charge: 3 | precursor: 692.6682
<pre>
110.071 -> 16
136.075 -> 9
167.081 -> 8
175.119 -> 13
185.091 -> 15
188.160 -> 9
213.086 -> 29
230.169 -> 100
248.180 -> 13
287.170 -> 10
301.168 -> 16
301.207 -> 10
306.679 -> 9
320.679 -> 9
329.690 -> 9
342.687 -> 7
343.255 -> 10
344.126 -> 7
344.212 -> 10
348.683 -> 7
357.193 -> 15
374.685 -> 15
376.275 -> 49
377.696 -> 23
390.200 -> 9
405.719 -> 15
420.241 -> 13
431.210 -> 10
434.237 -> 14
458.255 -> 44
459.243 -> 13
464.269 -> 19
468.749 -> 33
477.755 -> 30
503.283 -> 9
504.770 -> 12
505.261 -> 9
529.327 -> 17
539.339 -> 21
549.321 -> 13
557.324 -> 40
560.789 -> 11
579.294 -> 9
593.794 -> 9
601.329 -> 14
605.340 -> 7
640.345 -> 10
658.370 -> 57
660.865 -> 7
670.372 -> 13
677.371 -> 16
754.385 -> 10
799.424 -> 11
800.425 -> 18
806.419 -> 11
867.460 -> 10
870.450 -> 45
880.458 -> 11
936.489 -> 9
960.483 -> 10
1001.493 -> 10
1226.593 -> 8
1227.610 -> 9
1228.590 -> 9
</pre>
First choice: [TMT6plex]-NNVTPDMM[Oxidation]EEMYK[TMT6plex] - 95%
Chemical formula: C82[13C]8H144N18[15N]2O29S3
Calculated mass: 2074.9779 Da
Error: +2.3 ppm
Matched intensity: 41%
Cleavages seen: 10 of 12
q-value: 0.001
Fragment assignments: Y immonium = 136.075, cleaved tag = 230.169, int PDM = 344.126, b1+ = 344.212, y1+ = 376.275, b2+ = 458.255, a3+ = 529.327, y2+ = 539.339, b3+ = 557.324, b4+ = 658.370, y3+ = 670.372, y4+ = 799.424, b6+ = 870.450, b7+ = 1001.493

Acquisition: Organisms in this study: Homo sapiens and Mus musculus. Protease for the digest: trypsin. The technique used to fragment the peptides was HCD.